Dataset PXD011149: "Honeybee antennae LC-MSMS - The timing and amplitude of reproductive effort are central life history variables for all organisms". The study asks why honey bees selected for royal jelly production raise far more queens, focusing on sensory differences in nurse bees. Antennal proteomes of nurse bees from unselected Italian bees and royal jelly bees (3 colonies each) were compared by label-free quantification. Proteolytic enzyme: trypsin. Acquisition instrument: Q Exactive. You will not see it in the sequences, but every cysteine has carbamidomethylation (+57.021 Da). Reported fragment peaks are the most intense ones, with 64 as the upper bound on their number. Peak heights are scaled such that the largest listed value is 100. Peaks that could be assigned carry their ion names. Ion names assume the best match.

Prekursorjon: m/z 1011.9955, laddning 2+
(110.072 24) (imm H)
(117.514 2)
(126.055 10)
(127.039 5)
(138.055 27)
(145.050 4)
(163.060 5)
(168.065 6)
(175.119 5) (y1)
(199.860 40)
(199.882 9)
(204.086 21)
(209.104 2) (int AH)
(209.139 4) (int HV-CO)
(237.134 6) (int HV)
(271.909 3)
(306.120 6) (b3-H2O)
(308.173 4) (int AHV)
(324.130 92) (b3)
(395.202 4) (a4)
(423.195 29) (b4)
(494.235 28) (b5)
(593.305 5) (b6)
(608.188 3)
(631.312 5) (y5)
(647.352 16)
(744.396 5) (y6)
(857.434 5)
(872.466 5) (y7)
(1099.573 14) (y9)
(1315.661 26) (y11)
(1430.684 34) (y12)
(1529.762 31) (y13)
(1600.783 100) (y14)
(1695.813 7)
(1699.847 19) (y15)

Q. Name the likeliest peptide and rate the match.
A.
* DAHVAVDSENLQLQQAER (confidence 99%)